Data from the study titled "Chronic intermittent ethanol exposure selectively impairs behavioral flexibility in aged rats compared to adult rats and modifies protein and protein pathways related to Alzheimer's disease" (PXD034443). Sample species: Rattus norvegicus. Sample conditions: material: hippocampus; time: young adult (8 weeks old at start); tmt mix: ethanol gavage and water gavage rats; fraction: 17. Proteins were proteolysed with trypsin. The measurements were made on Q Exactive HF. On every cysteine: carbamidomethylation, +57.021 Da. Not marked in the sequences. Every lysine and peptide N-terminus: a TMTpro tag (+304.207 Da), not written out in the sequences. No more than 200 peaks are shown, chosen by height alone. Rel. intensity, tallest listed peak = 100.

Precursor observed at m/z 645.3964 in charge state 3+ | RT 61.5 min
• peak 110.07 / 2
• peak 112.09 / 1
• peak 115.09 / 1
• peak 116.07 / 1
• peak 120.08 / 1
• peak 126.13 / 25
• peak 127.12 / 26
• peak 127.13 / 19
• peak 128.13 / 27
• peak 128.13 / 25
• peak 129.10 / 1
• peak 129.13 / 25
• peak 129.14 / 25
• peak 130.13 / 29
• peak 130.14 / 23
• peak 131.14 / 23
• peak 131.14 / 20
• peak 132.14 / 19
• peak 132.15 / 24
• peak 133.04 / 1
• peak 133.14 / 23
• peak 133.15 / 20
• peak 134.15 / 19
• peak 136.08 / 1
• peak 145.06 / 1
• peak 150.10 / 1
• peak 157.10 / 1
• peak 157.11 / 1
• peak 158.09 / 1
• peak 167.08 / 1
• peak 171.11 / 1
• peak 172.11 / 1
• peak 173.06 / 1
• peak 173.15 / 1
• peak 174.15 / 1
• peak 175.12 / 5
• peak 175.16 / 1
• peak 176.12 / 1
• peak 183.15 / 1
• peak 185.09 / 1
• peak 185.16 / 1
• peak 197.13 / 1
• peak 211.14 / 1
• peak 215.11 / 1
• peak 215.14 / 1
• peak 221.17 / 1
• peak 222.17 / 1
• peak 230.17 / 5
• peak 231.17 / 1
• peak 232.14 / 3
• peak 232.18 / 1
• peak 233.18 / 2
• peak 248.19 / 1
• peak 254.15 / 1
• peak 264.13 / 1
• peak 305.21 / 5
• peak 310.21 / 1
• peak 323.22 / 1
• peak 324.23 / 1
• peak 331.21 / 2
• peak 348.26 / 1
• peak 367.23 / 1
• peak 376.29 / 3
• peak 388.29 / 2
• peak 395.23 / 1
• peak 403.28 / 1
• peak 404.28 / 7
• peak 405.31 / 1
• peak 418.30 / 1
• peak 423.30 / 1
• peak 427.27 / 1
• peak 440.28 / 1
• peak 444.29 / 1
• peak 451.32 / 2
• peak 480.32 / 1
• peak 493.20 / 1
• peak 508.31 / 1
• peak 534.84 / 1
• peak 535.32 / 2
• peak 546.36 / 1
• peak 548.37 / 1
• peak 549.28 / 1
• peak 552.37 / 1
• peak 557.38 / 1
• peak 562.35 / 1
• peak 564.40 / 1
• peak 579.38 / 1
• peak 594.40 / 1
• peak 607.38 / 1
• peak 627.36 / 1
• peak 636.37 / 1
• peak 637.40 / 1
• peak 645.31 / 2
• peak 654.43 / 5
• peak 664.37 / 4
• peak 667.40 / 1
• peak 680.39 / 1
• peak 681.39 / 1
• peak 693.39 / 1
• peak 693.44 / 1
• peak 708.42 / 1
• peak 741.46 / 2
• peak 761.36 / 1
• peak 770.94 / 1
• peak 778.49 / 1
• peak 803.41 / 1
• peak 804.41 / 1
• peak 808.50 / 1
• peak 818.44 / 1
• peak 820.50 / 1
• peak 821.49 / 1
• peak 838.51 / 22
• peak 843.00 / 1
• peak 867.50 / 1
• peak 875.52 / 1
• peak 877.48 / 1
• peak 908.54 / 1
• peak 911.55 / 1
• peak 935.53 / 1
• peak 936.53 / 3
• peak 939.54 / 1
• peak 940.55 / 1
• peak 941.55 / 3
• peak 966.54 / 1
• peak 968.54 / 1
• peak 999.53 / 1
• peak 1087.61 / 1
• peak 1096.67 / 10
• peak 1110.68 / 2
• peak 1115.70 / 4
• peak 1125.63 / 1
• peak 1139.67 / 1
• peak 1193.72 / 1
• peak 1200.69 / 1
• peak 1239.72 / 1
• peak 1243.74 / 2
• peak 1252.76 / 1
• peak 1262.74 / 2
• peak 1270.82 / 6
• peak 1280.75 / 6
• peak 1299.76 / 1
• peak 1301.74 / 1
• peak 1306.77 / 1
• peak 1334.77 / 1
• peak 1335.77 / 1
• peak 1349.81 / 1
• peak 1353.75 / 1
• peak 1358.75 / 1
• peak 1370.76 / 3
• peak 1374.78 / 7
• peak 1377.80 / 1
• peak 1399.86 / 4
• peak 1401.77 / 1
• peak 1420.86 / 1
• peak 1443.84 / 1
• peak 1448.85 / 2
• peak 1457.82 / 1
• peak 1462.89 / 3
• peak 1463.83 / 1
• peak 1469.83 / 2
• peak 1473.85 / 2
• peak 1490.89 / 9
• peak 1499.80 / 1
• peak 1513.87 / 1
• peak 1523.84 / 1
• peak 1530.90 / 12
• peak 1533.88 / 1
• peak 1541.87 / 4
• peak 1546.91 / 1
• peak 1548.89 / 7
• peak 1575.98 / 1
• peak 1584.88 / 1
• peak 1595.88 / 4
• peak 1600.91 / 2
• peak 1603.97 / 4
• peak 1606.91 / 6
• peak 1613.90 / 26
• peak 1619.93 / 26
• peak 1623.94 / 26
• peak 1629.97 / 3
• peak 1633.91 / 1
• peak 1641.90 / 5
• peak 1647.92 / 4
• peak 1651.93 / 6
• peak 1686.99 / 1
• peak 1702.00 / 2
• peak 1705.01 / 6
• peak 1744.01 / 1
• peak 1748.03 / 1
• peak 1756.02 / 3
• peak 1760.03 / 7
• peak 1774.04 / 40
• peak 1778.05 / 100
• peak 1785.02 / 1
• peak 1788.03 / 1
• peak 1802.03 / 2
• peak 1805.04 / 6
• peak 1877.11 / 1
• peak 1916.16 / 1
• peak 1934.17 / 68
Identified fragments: y1 +R at 175.12, y2 +G at 232.14, y3 +V at 331.21, y4 +L at 444.29, y5 +L at 557.38, y6 +P at 654.43, y7 +S at 741.46, y8 +P at 838.51, y9 +K at 1270.82, y10 +E at 1399.86, y11 +M at 1530.90, b1 +V at 404.28, b2 +M at 535.32, b3 +E at 664.37, b4 +K at 1096.67, b5 +P at 1193.72, b6 +S at 1280.75, b7 +P at 1377.80, b8 +L at 1490.89, b9 +L at 1603.97, y1-H2O at 157.11, y1-NH3 at 158.09, y2-NH3 at 215.11, y4-NH3 at 427.27, y6-NH3 at 637.40, y8-H2O at 820.50, y8-NH3 at 821.49, y11-NH3 at 1513.87, b6-H2O at 1262.74, b7-H2O^2 at 680.39, a1 at 376.29, a3 at 636.37, a6 at 1252.76, a7 at 1349.81, a8 at 1462.89, a9 at 1575.98, prec at 1934.17, internal PLL at 324.23, internal PSPL at 395.23, internal PLLV at 423.30, internal PLLVG at 480.32, internal PSPLL at 508.31, internal PSPLLV at 607.38, internal MEK at 693.39, imm R-NH3 at 112.09, whole tag at 305.21, tag reporter at 126.13, tag reporter at 127.12, tag reporter at 127.13, tag reporter at 128.13, tag reporter at 128.13, tag reporter at 129.13, tag reporter at 129.14, tag reporter at 130.13, tag reporter at 130.14, tag reporter at 131.14, tag reporter at 131.14, tag reporter at 132.14, tag reporter at 132.15, tag reporter at 133.14, tag reporter at 133.15, tag reporter at 134.15, y1 M+1 at 176.12
Sequence: VMEKPSPLLVGR [99%]
Modified residues: only the fixed ones
Molecular formula: C75[13C]14H154N18[15N]4O22S
Calculated mass: 1933.1680 Da
Error: -0.3 ppm
Matched intensity: 60%
Bonds covered: 11 of 11
Neutral mass: 1933.167 Da